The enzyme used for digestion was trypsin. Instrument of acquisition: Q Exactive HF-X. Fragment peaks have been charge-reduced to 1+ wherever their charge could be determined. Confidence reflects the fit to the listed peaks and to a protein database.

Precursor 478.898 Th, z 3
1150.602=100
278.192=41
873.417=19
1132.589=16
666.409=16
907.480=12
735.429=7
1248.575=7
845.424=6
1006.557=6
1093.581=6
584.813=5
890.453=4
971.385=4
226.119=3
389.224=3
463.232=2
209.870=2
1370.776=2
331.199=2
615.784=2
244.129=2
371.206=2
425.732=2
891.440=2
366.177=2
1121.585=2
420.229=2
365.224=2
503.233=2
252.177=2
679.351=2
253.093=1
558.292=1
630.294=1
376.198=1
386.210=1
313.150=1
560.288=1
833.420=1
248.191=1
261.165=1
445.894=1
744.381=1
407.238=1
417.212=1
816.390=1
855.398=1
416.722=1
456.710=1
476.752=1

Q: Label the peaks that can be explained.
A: y2 +PR[+6.0201] = 278.192 | y3 +E = 407.238 | y5 +PR[+6.0201] = 666.409 | y6 +S[+79.9663] = 833.420 | y6(2+) = 417.212 | y8(2+) +GD = 503.233 | y11 +GSV = 1248.575 | b3 +SVG = 244.129 | y2-17 = 261.165 | y3-18 = 389.224 | y6-98 = 735.429 | y6-17 = 816.390 | y7-98(2+) = 425.732 | y8-98 = 907.480 | y9-98 = 1006.557 | y10-98 = 1093.581 | y11-98 = 1150.602 | y11-18(2+) = 615.784 | b3-18 = 226.119 | b4-18 = 313.150

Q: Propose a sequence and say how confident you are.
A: SVGSVGDS[+79.9663]PR[+6.0201]EPR[+6.0201]
Reliability: 0.99

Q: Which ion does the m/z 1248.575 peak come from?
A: The annotation at m/z 1248.575 is y11, which stands for the last 11 residues (GSVGDSPREPR), charge 1+.

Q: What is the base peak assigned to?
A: The peak at m/z 1150.602 is y11-98: the last 11 residues (GSVGDSPREPR), charge 1+ after loss of phosphoric acid.